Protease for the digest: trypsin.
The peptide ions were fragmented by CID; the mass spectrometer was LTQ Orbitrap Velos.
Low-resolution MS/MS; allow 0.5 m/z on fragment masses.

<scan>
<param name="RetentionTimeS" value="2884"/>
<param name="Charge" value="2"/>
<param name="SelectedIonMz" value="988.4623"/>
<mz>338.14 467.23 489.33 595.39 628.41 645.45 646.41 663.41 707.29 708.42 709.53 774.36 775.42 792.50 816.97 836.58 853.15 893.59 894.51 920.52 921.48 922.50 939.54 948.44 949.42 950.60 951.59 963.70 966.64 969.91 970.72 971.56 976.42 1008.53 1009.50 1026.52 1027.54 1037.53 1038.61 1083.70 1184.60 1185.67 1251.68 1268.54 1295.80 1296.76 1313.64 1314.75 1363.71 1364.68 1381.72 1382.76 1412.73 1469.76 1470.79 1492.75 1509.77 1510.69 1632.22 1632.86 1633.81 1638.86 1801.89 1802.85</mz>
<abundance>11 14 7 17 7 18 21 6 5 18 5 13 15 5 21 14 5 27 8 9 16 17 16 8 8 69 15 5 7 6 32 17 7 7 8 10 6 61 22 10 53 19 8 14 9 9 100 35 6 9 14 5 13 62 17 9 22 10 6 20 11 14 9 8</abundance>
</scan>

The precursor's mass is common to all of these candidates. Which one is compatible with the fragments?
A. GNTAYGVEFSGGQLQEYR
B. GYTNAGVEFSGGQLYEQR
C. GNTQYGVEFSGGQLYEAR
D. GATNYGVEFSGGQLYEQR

A
The matched b and y ions number 25 for A, 19 for B, 7 for C and 21 for D.

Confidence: 0.99
Fragment assignments: 338.14 y2; 467.23 y3; 489.33 b5-18; 595.39 y4; 645.45 b7-18; 646.41 b7-17; 663.41 b7; 708.42 y5; 709.53 y5 isotope; 774.36 b8-18; 775.42 b8-17; 792.50 b8; 816.97 y14^2+; 836.58 y6; 893.59 y7; 894.51 y7 isotope; 921.48 b9-18; 922.50 b9-17; 939.54 b9; 950.60 y8; 951.59 y8 isotope; 1008.53 b10-18; 1009.50 b10-17; 1026.52 b10; 1027.54 b10 isotope; 1037.53 y9; 1038.61 y9 isotope; 1083.70 b11; 1184.60 y10; 1185.67 y10 isotope; 1251.68 b13-17; 1268.54 b13; 1313.64 y11; 1314.75 y11 isotope; 1363.71 b14-18; 1364.68 b14-17; 1381.72 b14; 1382.76 b14 isotope; 1412.73 y12; 1469.76 y13; 1470.79 y13 isotope; 1492.75 b15-17; 1509.77 b15; 1510.69 b15 isotope; 1632.86 y14; 1633.81 y14 isotope; 1638.86 b16; 1801.89 b17; 1802.85 b17 isotope